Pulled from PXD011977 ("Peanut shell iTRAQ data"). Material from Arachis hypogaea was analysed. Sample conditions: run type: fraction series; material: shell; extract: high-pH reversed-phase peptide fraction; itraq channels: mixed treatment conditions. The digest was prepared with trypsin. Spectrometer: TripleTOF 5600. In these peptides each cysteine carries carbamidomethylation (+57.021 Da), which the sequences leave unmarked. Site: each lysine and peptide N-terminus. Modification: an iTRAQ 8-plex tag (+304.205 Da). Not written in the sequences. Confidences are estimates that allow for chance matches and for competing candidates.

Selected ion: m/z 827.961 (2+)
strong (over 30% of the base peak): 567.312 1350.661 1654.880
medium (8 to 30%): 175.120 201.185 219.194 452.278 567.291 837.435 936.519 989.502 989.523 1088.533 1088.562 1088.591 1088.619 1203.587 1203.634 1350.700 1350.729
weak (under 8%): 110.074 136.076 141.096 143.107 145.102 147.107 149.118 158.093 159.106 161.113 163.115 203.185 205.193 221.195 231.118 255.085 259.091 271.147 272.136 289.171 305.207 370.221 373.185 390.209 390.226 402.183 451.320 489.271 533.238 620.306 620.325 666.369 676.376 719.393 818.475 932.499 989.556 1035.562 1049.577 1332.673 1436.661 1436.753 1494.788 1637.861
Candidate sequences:
#1 FDVGNVVMVTGGR (confidence 99%)
Modifications: only the fixed ones
Molecular formula: C65[13C]7H119N20[15N]O21S
Calculated mass: 1653.8815 Da
Intensity explained: 29%
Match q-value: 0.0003
Peaks accounted for:
m/z 567.312: b2
m/z 1088.591: y11
m/z 1203.634: y12
m/z 452.278: b1
m/z 989.523: y10
m/z 175.120: y1
m/z 837.435: b5
m/z 936.519: b6
m/z 373.185: y4-NH3
m/z 390.209: y4
m/z 719.393: y7
m/z 1035.562: b7
m/z 666.369: b3
m/z 489.271: y5
m/z 158.093: y1-NH3
m/z 932.499: y9
m/z 620.325: y6
m/z 272.136: y3-NH3